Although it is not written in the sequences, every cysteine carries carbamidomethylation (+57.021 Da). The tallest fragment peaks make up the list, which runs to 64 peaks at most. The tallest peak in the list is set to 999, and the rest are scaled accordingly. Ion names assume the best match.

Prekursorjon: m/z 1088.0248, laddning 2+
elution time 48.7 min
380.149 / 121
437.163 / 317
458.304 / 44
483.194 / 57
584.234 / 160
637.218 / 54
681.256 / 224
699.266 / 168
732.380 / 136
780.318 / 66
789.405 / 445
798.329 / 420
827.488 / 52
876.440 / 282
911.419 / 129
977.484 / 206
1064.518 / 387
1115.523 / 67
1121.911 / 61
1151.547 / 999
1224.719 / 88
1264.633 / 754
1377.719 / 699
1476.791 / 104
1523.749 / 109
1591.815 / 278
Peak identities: [(732.380, "y7"), (789.405, "y8 +G"), (876.440, "y9 +S"), (977.484, "y10 +T"), (1064.518, "y11 +S"), (1151.547, "y12 +S"), (1264.633, "y13 +L"), (1377.719, "y14 +L"), (1476.791, "y15 +V"), (1591.815, "y16 +D"), (380.149, "b3 +(+27.99)-TSY"), (437.163, "b4 +G"), (584.234, "b5 +F"), (699.266, "b6 +D"), (798.329, "b7 +V"), (911.419, "b8 +L"), (681.256, "b6-H2O"), (780.318, "b7-H2O")]
What it could be:
1. (+27.99)-TSYGFDVLLSSTSGPAFNAGR	fair, 80%
2. TS(+27.99)YGFDVLLSSTSGPAFNAGR	speculative, 5%
3. something unlisted	speculative, 15%
Same sequence; the site is what is uncertain.
Observed mass: 2174.035 Da

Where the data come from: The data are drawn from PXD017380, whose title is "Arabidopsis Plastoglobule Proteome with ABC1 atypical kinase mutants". The sample under study is from Arabidopsis thaliana. Conditions of this sample: strain: Col-0; time: 2.5 weeks growth; medium: soil, 16 hour photoperiod. Digestion of the proteins employed trypsin. The instrument used was Q Exactive.